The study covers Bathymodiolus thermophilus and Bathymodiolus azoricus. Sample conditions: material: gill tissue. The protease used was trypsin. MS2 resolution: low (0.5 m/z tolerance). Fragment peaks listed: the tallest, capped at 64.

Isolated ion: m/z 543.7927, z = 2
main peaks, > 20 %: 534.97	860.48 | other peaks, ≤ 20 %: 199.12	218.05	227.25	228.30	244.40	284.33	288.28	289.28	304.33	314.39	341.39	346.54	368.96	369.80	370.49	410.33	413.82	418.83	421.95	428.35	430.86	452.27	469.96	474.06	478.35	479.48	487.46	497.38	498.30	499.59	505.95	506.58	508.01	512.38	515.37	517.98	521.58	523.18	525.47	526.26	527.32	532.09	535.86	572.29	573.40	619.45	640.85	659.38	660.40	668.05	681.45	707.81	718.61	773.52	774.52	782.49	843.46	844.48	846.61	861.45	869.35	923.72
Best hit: LLSNSPEQAK, probability 99%
PTMs: none
Formula: C46H79N13O17
Precursor error: -0.8 ppm
Intensity explained: 67%
Bonds covered: 4 of 9
Observed mass: 1085.571 Da
Fragment matches: 572.29: y5 | 659.38: y6 | 773.52: y7 | 860.48: y8 | 430.86: y8(2+) | 227.25: b2 | 314.39: b3 | 428.35: b4 | 515.37: b5 | 843.46: y8-17 | 410.33: b4-18 | 497.38: b5-18 | 498.30: b5-17 | 199.12: a2 | 534.97: p-18(2+) | 573.40: y5+i | 660.40: y6+i | 774.52: y7+i | 844.48: y8-17+i | 861.45: y8+i